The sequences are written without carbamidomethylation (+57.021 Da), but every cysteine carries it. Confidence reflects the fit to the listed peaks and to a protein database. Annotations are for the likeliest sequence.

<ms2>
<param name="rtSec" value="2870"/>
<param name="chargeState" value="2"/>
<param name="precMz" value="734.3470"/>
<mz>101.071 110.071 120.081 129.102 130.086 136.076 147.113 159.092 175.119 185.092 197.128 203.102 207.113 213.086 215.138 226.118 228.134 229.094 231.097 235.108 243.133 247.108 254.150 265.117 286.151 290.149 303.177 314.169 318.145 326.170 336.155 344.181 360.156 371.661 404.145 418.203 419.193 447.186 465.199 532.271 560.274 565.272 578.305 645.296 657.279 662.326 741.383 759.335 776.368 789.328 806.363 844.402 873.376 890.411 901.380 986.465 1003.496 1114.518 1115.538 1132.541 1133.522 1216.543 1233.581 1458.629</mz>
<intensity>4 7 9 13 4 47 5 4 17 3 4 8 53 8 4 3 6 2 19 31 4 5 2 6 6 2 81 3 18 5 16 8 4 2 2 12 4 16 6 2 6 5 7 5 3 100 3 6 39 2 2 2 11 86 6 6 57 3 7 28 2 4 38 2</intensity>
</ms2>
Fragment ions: {"175.119": "y1", "303.177": "y2", "418.203": "y3", "565.272": "y4", "662.326": "y5", "776.368": "y6", "890.411": "y7", "1003.496": "y8", "1132.541": "y9", "1233.581": "y10", "235.108": "b2", "336.155": "b3", "465.199": "b4", "806.363": "b7", "286.151": "y2-NH3", "645.296": "y5-NH3", "759.335": "y6-NH3", "873.376": "y7-NH3", "986.465": "y8-NH3", "1114.518": "y9-H2O", "318.145": "b3-H2O", "447.186": "b4-H2O", "560.274": "b5-H2O", "207.113": "a2", "203.102": "int. TE-CO", "213.086": "int. TE-H2O", "215.138": "int. EL-CO", "228.134": "int. LN", "229.094": "int. NN", "231.097": "int. TE", "243.133": "int. EL", "247.108": "int. YT-H2O", "265.117": "int. YT", "326.170": "int. TEL-H2O", "344.181": "int. TEL", "360.156": "int. PFD", "101.071": "imm. Q", "120.081": "imm. F", "136.076": "imm. Y"}
Ranking:
1. AYTELNNPFDQR (0.99)
Elemental formula: C64H94N18O22; Mass error: +0.3 ppm; Observed mass: 1466.679 Da

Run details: Sample species: Sordaria macrospora. Sample conditions: strain: R19027 (wild type); genotype: wild type; genome: PRJNA391581; material: mycelium; time: 7 days; medium: BMM liquid medium; method: trypsin digestion, pH 8. The digesting enzyme was trypsin.